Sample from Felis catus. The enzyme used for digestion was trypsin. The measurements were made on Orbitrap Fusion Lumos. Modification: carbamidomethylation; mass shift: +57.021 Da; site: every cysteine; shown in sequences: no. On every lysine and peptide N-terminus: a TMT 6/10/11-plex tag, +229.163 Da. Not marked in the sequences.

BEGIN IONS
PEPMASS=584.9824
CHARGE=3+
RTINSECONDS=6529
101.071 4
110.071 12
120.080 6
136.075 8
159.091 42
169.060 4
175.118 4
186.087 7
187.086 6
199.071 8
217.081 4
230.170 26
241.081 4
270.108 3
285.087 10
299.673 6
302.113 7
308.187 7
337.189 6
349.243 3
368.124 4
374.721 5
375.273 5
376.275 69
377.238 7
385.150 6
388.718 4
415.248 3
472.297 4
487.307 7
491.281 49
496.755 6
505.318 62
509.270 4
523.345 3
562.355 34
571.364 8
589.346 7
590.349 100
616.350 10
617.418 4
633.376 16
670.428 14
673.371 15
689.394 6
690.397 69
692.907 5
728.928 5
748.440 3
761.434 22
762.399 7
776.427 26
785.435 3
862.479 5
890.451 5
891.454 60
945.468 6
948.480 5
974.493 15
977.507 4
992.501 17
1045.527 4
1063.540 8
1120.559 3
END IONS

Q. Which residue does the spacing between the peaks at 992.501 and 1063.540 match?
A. The gap comes to 71.039. The residue that fits is alanine (A), residue mass 71.037.

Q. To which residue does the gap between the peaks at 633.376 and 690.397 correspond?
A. Observed 57.021, residue mass 57.021, matched to glycine (G).

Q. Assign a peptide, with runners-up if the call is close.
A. FNVWDTAGQEK
Estimated probability: 0.99

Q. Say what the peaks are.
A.
  590.349 b3
  376.275 y1
  690.397 y4
  505.318 y2
  891.454 b5
  491.281 b2
  159.091 imm(W)
  562.355 a3
  230.170 intact tag
  776.427 b4
  761.434 y5
  992.501 b6
  633.376 y3
  673.371 y4-NH3
  974.493 b6-H2O
  616.350 y3-NH3
  1063.540 b7
  199.071 int DT-H2O
  377.238 b1
  487.307 y2-H2O
  186.087 int GQ
  308.187 y3-H2O^2+
  302.113 int WD
  337.189 y4-NH3^2+
  120.080 imm(F)
  862.479 y6
  101.071 imm(Q)
  977.507 y7
  1045.527 b7-H2O
  217.081 int DT
  1120.559 b8
  349.243 a1

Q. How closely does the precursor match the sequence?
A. Calculated m/z: 584.9822; error: +0.3 ppm.

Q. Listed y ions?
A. y1, y2, y3, y4, y5, y6 and y7.

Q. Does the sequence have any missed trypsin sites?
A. There are none.

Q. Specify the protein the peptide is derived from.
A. GTP-binding nuclear protein Ran (A0ABI7ZWK2), residues 427 to 437 (other genes whose proteins hold it: 1).